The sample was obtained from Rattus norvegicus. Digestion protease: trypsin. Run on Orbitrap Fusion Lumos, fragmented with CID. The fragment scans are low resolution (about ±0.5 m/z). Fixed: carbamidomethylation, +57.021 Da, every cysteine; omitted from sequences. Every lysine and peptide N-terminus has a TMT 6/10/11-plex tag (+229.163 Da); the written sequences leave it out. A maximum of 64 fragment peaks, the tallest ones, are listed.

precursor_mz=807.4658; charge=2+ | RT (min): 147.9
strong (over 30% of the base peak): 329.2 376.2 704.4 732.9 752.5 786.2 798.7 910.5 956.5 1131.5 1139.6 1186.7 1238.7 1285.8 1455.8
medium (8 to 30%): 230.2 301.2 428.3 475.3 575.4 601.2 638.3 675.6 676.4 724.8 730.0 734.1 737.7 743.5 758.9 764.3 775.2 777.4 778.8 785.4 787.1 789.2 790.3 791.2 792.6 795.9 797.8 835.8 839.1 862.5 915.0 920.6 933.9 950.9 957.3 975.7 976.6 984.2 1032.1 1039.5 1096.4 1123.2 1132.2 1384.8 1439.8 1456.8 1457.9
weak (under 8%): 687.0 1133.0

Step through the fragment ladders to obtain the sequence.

Neutral mass 1612.917 Da (precursor m/z 807.4658, 2+).

y series read C-terminus first; origin at water plus a proton (19.018):
y1 376.2: +357.2 = K(+229.16)
y2 475.3: +99.1 = V
y3 638.3: +163.0 = Y
y4 752.5: +114.2 = N
y6 910.5: +158.0 = possibly A + S, or G + T
y7 1039.5: +129.0 = E
y8 1186.7: +147.2 = F
y9 1285.8: +99.1 = V
Gap between the last y ion and the whole peptide (MH+): 328.1 = V with the terminal +229.16

Take a proton (1.007) as the start and read the b series from the N-terminus:
b1 329.2: +328.2 = V with the terminal +229.16
b2 428.3: +99.1 = V
b3 575.4: +147.1 = F
b4 704.4: +129.0 = E
b6 862.5: +158.1 = possibly A + S, or G + T
b7 976.6: +114.1 = N
b8 1139.6: +163.0 = Y
b9 1238.7: +99.1 = V
From the end of the b ladder to the whole peptide (MH+, less water): 357.2 = K(+229.16)

These singly charged ions give only part of the sequence: VVFE<gap 158.1>NYVK.

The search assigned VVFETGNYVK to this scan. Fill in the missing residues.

158.1 Da is TG, whose residues add up to 158.069.
Its calculated mass is 1612.923 Da, and the precursor gives 1612.917.

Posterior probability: 99%
Peak identities: {"y(1)": 376.2, "y(2)": 475.3, "y(3)": 638.3, "y(4)": 752.5, "y(6)": 910.5, "y(7)": 1039.5, "y(8)": 1186.7, "y(9)": 1285.8, "b(1)": 329.2, "b(2)": 428.3, "b(3)": 575.4, "b(4)": 704.4, "b(6)": 862.5, "b(7)": 976.6, "b(8)": 1139.6, "b(9)": 1238.7, "a(1)": 301.2, "a(4)": 676.4, "prec-H2O++": 798.7}